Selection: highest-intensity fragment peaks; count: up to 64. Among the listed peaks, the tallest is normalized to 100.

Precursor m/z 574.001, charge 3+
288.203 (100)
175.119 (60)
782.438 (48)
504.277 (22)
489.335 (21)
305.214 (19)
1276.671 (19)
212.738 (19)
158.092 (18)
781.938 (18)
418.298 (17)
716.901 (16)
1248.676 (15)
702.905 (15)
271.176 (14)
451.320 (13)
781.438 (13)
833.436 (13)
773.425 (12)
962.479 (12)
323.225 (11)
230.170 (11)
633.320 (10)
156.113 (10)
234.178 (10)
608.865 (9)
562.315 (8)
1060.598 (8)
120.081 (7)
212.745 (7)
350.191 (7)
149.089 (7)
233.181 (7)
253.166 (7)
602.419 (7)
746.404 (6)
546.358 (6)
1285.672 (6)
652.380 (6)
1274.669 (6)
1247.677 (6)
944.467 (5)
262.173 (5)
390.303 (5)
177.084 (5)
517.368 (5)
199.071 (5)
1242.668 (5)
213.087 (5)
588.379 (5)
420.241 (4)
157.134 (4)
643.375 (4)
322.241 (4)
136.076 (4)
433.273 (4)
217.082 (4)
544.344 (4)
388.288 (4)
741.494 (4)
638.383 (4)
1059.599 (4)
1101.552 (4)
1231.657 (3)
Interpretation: (tmtpro)-LAIRESIESEIR (prob. 0.99)
Modified residues: a TMTpro tag on the N-terminus
Calculated mass: 1718.9851 Da
Share of listed intensity explained: 53%
Bonds covered: 11 of 11
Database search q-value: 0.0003
Order taken from the database: none
Assigned peaks:
- y1-NH3, 158.092
- y1, 175.119
- internal ES-H2O, 199.071
- internal ES, 217.082
- y2-NH3, 271.176
- y2, 288.203
- intact tag, 305.214
- a1, 390.303
- b1, 418.298
- b2, 489.335
- y4, 504.277
- b7++, 544.344
- b3, 602.419
- b8++, 608.865
- y5, 633.320
- b9-H2O++, 643.375
- b9++, 652.380
- b10++, 716.901
- b4-NH3, 741.494
- y6, 746.404
- y7, 833.436
- y8-H2O, 944.467
- y8, 962.479
- y9-NH3, 1101.552
- y10, 1231.657
- y11-NH3, 1285.672

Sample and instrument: Sample species: Rattus norvegicus. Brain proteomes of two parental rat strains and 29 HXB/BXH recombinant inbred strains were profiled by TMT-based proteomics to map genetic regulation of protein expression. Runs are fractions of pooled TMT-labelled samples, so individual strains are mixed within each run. Experimental condition: material: whole brain. Protein digestion was performed with trypsin. Recorded with HCD fragmentation (instrument: Orbitrap Fusion).